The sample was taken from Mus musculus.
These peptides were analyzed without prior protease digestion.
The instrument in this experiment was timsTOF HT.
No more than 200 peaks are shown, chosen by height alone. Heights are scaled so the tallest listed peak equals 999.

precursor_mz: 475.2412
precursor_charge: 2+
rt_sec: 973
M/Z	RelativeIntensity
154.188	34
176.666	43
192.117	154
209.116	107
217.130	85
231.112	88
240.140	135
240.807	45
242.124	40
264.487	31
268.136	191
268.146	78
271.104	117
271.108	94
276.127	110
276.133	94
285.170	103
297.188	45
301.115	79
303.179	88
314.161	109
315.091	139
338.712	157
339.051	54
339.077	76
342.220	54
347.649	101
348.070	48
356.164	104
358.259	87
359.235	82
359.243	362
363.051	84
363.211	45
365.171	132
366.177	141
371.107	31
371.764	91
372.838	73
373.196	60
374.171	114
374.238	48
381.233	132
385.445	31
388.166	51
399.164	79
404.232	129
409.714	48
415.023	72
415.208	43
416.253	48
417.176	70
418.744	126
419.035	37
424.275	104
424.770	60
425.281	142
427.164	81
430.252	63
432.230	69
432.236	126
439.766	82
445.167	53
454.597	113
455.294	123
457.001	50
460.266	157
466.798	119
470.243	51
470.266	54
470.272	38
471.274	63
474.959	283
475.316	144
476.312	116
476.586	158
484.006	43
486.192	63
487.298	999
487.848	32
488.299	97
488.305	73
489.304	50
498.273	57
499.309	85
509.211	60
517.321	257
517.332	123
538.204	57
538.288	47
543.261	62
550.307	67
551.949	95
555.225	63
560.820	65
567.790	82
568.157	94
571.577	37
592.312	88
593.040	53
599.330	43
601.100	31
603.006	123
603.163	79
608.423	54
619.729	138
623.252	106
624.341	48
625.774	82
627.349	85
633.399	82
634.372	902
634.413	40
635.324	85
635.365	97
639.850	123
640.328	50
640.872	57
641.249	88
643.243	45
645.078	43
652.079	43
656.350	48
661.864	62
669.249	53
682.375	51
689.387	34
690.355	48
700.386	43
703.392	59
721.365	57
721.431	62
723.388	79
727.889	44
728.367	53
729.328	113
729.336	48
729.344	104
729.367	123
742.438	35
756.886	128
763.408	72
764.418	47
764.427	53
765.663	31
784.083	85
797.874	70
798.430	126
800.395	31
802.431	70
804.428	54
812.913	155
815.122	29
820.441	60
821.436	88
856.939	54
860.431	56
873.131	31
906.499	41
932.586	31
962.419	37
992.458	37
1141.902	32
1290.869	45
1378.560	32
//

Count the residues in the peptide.
The peptide has 8 residues.

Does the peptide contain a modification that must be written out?
No.

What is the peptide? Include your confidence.
EGEFQRLA
Reliability: very high

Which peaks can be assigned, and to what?
342.220 = y3-NH3; 359.243 = y3; 365.171 = b6-H2O++; 373.196 = y6-H2O++; 374.171 = b6++; 432.236 = int(FQR); 445.167 = b4-H2O; 470.266 = y4-NH3; 487.298 = y4; 488.299 = y4 isotope; 488.305 = y4 isotope; 489.304 = y4 2nd isotope; 634.372 = y5; 729.328 = b6-H2O; 763.408 = y6; 764.418 = y6 isotope; 802.431 = y7-H2O; 820.441 = y7; 860.431 = b7

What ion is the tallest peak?
That's y4 at m/z 487.298, in other words the last 4 residues (QRLA), charge 1+.

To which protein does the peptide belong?
Myotilin (Myot, Q9JIF9), residues 478 to 485.

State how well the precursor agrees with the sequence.
Against the calculated m/z of 475.2405, the error is +1.4 ppm.